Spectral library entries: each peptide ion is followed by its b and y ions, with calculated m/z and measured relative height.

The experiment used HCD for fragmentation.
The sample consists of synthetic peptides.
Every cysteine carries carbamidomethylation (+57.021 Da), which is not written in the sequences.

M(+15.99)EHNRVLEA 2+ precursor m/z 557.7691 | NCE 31
219.098 14 y2
277.085 10 b2
332.182 8 y3
342.648 61 b5^2+
392.182 94 b6^2+
414.144 16 b3
419.730 100 y7^2+
448.724 61 b7^2+
484.251 5 y8^2+
513.245 73 b8^2+
528.187 4 b4
587.351 17 y5
684.288 12 b5
701.394 70 y6
783.357 24 b6
838.453 83 y7
896.441 26 b7
967.496 15 y8

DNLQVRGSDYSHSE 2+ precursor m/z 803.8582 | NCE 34
148.060 100 y1
230.077 44 b2
235.092 13 y2
343.161 17 b3
372.151 49 y3
441.167 9 y8^2+
459.183 14 y4
471.220 9 b4
622.247 19 y5
686.816 18 b12^2+
689.323 5 y12^2+
726.389 7 b6
730.332 27 b13^2+
746.345 17 y13^2+
870.443 13 b8
985.470 68 b9
1037.428 5 y9
1148.533 26 b10
1235.565 56 b11
1264.555 5 y11

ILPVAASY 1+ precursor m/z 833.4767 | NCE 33
182.081 4 y1
227.175 33 b2
269.113 37 y2
324.228 31 b3
340.150 6 y3
411.187 12 y4
423.297 12 b4
494.334 17 b5
510.256 2 y5
565.371 15 b6
607.309 100 y6
652.403 2 b7
720.393 6 y7

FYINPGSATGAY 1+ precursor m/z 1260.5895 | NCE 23
538.266 2 b4
635.319 3 b5
692.340 3 b6
723.331 100 y8
779.372 7 b7
837.374 30 y9
850.409 21 b8
950.458 6 y10
951.457 18 b9
1008.479 8 b10
1079.516 36 b11
1113.521 1 y11

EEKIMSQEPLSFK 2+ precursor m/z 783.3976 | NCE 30
147.113 16 y1
259.092 4 b2
294.181 17 y2
381.213 25 y3
387.187 10 b3
500.271 33 b4
591.350 55 y5
631.312 8 b5
654.355 41 y11^2+
718.344 5 b6
718.876 8 y12^2+
720.393 15 y6
848.451 8 y7
935.483 58 y8
975.445 6 b8
1066.524 100 y9
1179.608 47 y10
1272.614 4 b11
1307.703 5 y11

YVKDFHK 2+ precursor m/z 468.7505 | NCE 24
147.113 73 y1
263.139 26 b2
284.172 7 y2
337.685 16 y5^2+
387.219 21 y6^2+
395.698 19 b6^2+
431.240 28 y3
506.261 23 b4
546.267 34 y4
653.329 7 b5
674.362 100 y5
773.430 24 y6
790.388 51 b6

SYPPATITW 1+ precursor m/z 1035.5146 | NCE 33
205.097 1 y1
251.103 6 b2
306.145 6 y2
348.155 2 b3
445.208 2 b4
516.245 1 b5
617.293 3 b6
688.366 6 y6
730.377 4 b7
785.419 100 y7
831.425 1 b8

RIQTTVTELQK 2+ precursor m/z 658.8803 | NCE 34
147.113 18 y1
275.171 11 y2
388.255 7 y3
398.251 3 b3
400.735 5 b7^2+
499.299 4 b4
517.298 3 y4
600.346 12 b5
618.346 3 y5
699.415 17 b6
800.462 14 b7
818.462 2 y7
929.505 100 b8
1042.589 40 b9
1170.648 20 b10

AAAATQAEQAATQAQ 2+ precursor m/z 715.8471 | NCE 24
143.081 6 b2
147.076 86 y1
214.119 18 b3
218.114 100 y2
285.156 18 b4
346.172 24 y3
386.203 12 b5
447.220 40 y4
514.262 21 b6
518.257 18 y5
585.299 20 b7
589.294 20 y6
714.342 18 b8
717.353 17 y7
842.400 25 b9
846.395 8 y8
913.437 39 b10
917.432 7 y9
984.474 36 b11
1045.491 5 y10
1085.522 14 b12
1146.539 4 y11
1213.581 15 b13
1284.618 26 b14

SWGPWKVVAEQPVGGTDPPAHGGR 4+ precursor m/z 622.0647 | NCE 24
274.119 14 b2
289.162 3 y3
297.659 1 y6^2+
331.140 3 b3
346.185 59 y7^2+
403.699 2 y8^2+
406.539 32 y13^3+
426.221 2 y4
449.225 2 y14^3+
454.223 1 y9^2+
470.756 2 b8^2+
482.733 3 y10^2+
506.274 2 b9^2+
511.244 31 y11^2+
560.778 10 y12^2+
570.795 10 b10^2+
594.311 5 y6
609.305 100 y13^2+
634.825 12 b11^2+
673.334 4 y14^2+
683.351 4 b12^2+
691.363 26 y7
719.040 2 y21^3+
732.885 2 b13^2+
733.032 5 b21^3+
737.855 1 y15^2+
738.047 9 y22^3+
742.367 3 b6
761.396 1 b14^2+
773.374 3 y16^2+
806.390 2 y8
840.431 2 b16^2+
841.436 5 b7
940.504 9 b8
1011.541 7 b9
1021.481 4 y11
1140.584 8 b10
1268.642 12 b11

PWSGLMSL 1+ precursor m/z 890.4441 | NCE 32
219.134 10 y2
284.139 100 b2
350.174 12 y3
371.171 47 b3
428.193 67 b4
541.277 68 b5
607.312 5 y6
672.317 24 b6
759.349 10 b7
793.391 5 y7

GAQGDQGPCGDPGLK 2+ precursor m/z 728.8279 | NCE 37
129.066 8 b2
147.113 6 y1
257.124 5 b3
260.197 5 y2
314.146 3 b4
317.218 7 y3
414.271 100 y4
422.205 2 y8^2+
429.173 3 b5
529.298 2 y5
586.320 5 y6
746.350 3 y7
843.403 10 y8
900.424 15 y9
1028.483 1 y10
1143.510 1 y11
1200.531 5 y12

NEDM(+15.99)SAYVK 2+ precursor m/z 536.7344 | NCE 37
147.113 100 y1
244.093 37 b2
246.181 69 y2
357.678 2 y6^2+
359.120 12 b3
409.245 62 y3
415.192 1 y7^2+
480.282 31 y4
506.155 4 b4
567.314 47 y5
593.187 1 b5
664.224 2 b6
714.349 21 y6
829.376 26 y7
958.419 4 y8

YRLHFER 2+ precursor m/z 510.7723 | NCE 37
175.119 100 y1
285.661 11 b4^2+
294.648 15 y4^2+
320.172 21 b2
351.190 12 y5^2+
359.195 3 b5^2+
423.716 7 b6^2+
429.241 7 y6^2+
433.256 3 b3
451.230 29 y3
570.315 38 b4
588.289 43 y4
701.373 61 y5
717.383 12 b5
846.426 28 b6